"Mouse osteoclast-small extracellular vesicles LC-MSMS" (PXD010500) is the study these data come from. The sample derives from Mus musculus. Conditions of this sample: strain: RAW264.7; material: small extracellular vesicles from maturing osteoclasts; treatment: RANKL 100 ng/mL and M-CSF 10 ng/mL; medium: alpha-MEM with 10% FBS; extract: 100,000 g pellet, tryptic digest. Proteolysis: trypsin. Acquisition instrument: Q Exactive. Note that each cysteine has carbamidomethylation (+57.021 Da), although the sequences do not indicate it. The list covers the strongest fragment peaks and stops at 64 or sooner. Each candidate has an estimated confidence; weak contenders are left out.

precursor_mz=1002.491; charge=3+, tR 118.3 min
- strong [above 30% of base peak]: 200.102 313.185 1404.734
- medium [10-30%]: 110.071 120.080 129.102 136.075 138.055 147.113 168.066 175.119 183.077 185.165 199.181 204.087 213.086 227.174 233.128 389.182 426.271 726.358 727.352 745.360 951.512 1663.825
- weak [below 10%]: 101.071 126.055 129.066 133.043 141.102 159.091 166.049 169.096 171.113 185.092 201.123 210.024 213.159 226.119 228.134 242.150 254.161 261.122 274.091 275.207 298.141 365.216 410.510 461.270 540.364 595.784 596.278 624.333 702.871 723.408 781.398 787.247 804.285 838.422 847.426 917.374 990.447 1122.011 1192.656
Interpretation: AQILLDCGEDNICVPDLQLDVYGEKK [99%]
Mods: only the fixed ones; Molecular formula: C129H209N33O45S2; Intensity explained: 56%; Cleavages seen: 13 of 25; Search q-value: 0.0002; Protein match: Integrin alpha-5 (Itga5, P11688); Protein's organism: Mus musculus; Neutral mass: 3004.451 Da; Order not shown by the fragments: A1-Q2, L5-I12, C13-V14, P15-D16, L17-Q18, G23-E24
What each peak is: [(101.071, "imm. Q"), (129.102, "y1-H2O"), (133.043, "imm. C(cam)"), (136.075, "imm. Y"), (147.113, "y1"), (183.077, "b2-NH3"), (185.092, "int PD-CO"), (199.181, "int IL-CO"), (200.102, "b2"), (213.086, "int PD"), (227.174, "int IL"), (228.134, "int NI"), (242.150, "int QI"), (275.207, "y2"), (313.185, "b3"), (426.271, "b4"), (461.270, "y4"), (624.333, "y5"), (702.871, "y12++"), (723.408, "y6"), (838.422, "y7"), (951.512, "y8"), (1192.656, "y10"), (1404.734, "y12"), (1663.825, "y14")]